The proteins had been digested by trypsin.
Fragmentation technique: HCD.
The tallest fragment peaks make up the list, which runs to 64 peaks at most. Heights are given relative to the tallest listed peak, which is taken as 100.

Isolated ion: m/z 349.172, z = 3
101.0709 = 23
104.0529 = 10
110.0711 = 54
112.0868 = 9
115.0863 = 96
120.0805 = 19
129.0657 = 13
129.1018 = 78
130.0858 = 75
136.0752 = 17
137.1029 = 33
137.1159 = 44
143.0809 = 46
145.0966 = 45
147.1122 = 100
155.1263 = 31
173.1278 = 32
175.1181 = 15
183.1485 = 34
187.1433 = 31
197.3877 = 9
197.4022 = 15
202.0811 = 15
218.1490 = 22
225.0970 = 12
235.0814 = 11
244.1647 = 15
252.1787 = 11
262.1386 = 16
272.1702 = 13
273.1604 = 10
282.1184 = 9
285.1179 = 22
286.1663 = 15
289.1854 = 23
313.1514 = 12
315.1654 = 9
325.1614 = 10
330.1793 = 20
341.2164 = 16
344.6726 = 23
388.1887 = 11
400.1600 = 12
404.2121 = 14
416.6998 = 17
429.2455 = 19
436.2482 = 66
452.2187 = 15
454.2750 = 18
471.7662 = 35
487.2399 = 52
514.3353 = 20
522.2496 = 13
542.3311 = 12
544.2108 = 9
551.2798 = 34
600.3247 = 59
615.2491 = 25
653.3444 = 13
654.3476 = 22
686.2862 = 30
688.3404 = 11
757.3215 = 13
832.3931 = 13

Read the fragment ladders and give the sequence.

Since the precursor at m/z 349.172 has charge 3+, its neutral mass is 1044.494 Da.

For the y series, read from the C-terminus and start from water plus a proton (19.018):
y1 147.1122: +128.0944 = K
y2 218.1490: +71.0368 = A
y3 289.1854: +71.0364 = A
y4 404.2121: +115.0267 = D
y5 551.2798: +147.0677 = F
y6 688.3404: +137.0606 = H
y8 832.3931: +144.0527 = a gap, perhaps G + S
MH+ minus the last y ion: 213.11 = a gap, perhaps G + R, or N + V

b ions, from the N-terminus, starting at a proton (1.007):
b2 143.0809: +142.0736 = a gap consistent with A + A
b? 757.3215: +614.2406 = an unassigned stretch
Gap from the last b ion to MH+ - H2O: 270.17 = an unassigned stretch

Joining the ladders at b 143.0809 and y 832.3931: 71.03 = A

These steps get as far as {142.0736}A{144.0527}HFDAAK, leaving the gaps open.

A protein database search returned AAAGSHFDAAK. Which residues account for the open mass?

AA accounts for the 142.0736 gap (calc. 142.074).
GS accounts for the 144.0527 gap (calc. 144.053).
Its calculated mass is 1044.499 Da, and the precursor gives 1044.494.

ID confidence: 0.99
Identified fragments:
110.0711  imm. H
115.0863  a2
120.0805  imm. F
129.1018  y1-H2O
130.0858  y1-NH3
143.0809  b2
145.0966  y3 2+
147.1122  y1
218.1490  y2
282.1184  int(GSH)
289.1854  y3
344.6726  y6 2+
388.1887  y7 2+
400.1600  int(HFD)
404.2121  y4
416.6998  y8 2+
452.2187  y9 2+
551.2798  y5
688.3404  y6
757.3215  b8
832.3931  y8